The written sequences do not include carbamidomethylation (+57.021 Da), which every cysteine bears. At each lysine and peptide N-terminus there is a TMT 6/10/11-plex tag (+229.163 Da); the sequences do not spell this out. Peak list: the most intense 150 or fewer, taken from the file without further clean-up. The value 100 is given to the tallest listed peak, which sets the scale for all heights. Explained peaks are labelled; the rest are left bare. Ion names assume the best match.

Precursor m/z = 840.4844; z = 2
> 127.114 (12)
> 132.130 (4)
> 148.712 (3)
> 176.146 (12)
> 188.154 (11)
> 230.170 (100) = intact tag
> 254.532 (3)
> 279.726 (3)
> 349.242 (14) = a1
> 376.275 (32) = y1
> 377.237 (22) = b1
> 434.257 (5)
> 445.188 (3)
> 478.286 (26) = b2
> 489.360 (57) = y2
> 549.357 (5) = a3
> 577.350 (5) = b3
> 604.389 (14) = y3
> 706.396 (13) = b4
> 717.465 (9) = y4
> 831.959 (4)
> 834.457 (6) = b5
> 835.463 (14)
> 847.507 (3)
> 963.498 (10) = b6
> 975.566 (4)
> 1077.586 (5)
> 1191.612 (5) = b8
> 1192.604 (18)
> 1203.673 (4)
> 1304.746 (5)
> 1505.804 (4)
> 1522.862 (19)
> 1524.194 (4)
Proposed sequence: FTVEQEIDLK
Confidence in the match: 99%
Mods: only the fixed ones
Formula: C71[13C]8H128N14[15N]2O23
Theoretical neutral mass: 1678.9547 Da
Error: -0.3 ppm
Backbone bonds with an ion: 9 of 9
Species: Homo sapiens

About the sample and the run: Derived from Homo sapiens. Cleavage enzyme: trypsin. Data were collected on Q Exactive.